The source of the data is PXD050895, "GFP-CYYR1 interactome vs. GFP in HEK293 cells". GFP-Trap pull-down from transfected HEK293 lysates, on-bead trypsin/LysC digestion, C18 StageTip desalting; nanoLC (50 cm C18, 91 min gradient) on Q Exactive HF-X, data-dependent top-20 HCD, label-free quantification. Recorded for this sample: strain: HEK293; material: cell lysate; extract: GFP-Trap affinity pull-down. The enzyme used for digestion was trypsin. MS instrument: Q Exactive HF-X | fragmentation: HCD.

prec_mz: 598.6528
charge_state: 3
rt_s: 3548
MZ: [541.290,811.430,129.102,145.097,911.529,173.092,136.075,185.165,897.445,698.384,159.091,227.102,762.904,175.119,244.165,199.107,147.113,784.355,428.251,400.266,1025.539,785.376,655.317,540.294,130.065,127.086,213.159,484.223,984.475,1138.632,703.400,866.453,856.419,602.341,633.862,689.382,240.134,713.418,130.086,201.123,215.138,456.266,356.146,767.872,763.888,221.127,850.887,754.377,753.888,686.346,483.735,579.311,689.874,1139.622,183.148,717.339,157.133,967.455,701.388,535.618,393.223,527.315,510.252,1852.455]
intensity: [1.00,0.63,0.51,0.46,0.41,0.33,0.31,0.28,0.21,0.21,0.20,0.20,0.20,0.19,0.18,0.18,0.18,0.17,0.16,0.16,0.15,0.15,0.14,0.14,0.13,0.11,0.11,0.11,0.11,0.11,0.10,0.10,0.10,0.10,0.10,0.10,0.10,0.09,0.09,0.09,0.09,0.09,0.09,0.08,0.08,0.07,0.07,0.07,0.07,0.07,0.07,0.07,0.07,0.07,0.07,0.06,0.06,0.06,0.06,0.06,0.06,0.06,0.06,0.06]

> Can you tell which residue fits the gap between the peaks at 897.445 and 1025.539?
The spacing comes out at 128.094. That corresponds to lysine (K), residue mass 128.095.

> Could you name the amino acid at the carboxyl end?
Arginine [R].

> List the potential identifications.
- ATPEEKLKLEDFFAR - 99%

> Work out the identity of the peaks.
145.097,a_2
173.092,b_2
175.119,y_1
356.146,internal PEE
393.223,y_3
540.294,y_4
541.290,y_13³⁺
633.862,y_10²⁺
655.317,y_5
689.382,y_11-H2O²⁺
689.874,y_11-NH3²⁺
698.384,y_11²⁺
762.904,y_12²⁺
784.355,y_6
811.430,y_13²⁺
897.445,y_7
1025.539,y_8
1138.632,y_9
1139.622,b_10